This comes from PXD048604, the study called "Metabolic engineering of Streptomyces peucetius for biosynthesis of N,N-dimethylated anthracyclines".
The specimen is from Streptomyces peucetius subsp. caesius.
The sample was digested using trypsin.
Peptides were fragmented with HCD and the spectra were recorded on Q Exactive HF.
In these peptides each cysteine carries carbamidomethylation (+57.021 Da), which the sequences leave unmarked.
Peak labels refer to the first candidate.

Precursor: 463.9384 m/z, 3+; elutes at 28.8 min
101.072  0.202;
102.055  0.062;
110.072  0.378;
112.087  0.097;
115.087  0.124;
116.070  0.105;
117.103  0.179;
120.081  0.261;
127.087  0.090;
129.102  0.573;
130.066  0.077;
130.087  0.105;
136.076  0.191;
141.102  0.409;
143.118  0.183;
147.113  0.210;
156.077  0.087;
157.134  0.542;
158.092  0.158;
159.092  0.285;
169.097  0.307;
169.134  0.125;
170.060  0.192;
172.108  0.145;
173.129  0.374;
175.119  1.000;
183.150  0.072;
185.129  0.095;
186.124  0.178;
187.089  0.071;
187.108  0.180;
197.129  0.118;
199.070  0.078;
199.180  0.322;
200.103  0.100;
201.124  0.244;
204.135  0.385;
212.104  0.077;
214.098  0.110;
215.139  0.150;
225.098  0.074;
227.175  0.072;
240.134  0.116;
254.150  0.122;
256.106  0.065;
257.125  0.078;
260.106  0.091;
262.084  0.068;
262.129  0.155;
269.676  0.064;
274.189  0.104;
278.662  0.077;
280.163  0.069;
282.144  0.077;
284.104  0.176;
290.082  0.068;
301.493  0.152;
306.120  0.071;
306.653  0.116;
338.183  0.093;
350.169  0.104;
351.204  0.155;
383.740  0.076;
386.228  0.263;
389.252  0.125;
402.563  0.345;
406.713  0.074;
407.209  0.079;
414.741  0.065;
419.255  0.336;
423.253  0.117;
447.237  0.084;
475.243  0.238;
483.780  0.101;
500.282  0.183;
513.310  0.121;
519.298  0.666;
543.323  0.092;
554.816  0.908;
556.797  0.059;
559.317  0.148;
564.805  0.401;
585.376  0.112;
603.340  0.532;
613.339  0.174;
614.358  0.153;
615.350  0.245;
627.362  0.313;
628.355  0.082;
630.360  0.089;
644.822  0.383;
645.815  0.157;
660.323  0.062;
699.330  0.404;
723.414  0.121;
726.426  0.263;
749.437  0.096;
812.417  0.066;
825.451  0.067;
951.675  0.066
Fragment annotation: 175.119 = y1 +R, 513.310 = y5, 383.740 = y7++ +PR, 419.255 = y8++ +A, 483.780 = y9++ +E, 519.298 = y10++ +A, 554.816 = y11++ +A, 603.340 = y12++ +P, 402.563 = y12+++, 185.129 = b2 +AL, 158.092 = y1-NH3, 749.437 = y7-NH3, 157.134 = a2, 240.134 = internal PAA, 102.055 = immonium E, 112.087 = immonium R-NH3
Rank 1: ALPAAEAPRPVAAR
Est. probability: 99%
Modified residues: none; Monoisotopic mass: 1388.7888 Da; Mass error: +3.3 ppm; Matched intensity: 28%; Bond coverage: 8 of 13; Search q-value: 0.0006; Observed mass: 1388.793 Da